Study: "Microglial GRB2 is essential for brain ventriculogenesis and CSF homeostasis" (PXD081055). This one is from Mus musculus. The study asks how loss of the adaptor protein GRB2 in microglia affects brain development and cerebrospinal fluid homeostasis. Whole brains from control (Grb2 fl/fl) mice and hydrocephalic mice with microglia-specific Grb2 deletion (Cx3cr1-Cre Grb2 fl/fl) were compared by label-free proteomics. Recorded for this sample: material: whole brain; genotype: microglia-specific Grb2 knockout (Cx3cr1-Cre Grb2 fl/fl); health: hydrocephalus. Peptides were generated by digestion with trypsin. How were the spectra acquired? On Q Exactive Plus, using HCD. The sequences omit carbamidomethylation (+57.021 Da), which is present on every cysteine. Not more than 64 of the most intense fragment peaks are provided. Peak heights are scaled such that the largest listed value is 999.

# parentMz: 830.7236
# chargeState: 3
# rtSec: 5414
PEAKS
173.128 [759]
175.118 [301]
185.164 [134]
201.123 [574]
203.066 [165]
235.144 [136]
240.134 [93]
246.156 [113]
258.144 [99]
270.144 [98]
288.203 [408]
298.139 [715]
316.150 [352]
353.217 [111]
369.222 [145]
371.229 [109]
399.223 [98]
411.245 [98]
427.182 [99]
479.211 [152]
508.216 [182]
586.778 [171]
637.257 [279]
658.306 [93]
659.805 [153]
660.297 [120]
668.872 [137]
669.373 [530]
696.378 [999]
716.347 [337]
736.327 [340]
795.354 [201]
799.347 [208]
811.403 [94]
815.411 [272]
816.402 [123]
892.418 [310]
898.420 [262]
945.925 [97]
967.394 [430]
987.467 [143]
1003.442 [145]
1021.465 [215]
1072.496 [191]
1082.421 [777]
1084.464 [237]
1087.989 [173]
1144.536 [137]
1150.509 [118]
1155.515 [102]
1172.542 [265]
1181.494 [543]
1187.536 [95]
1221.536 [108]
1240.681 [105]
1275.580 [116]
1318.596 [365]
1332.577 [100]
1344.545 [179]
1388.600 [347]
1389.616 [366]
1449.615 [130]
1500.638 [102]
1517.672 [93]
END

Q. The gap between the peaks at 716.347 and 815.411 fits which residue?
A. For a gap of 99.064, the match is valine (V), with residue mass 99.068.

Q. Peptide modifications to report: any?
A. Yes, the following: oxidation on M4.

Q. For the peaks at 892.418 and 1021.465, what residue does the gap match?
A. Difference 129.047, in line with glutamate (E) (residue mass 129.043).

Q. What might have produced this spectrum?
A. {"CPVM(+15.99)LVVGDNAPAEEGVVECNSK": "90%"}

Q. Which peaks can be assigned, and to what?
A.
m/z 298.14: internal PAE
m/z 1389.62: y13
m/z 1318.60: y12
m/z 736.33: y6
m/z 716.35: b6
m/z 892.42: y8
m/z 637.26: y5
m/z 815.41: b7
m/z 1172.54: b11
m/z 1084.46: b10-NH3
m/z 1021.47: y9
m/z 508.22: y4
m/z 659.81: y12++
m/z 1003.44: y9-H2O
m/z 987.47: b9
m/z 1150.51: y10
m/z 1221.54: y11
m/z 1155.52: b11-NH3
m/z 427.18: internal PAEE
m/z 240.13: internal APA

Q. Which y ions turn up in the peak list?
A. y4, y5, y6, y8, y9, y10, y11, y12 and y13.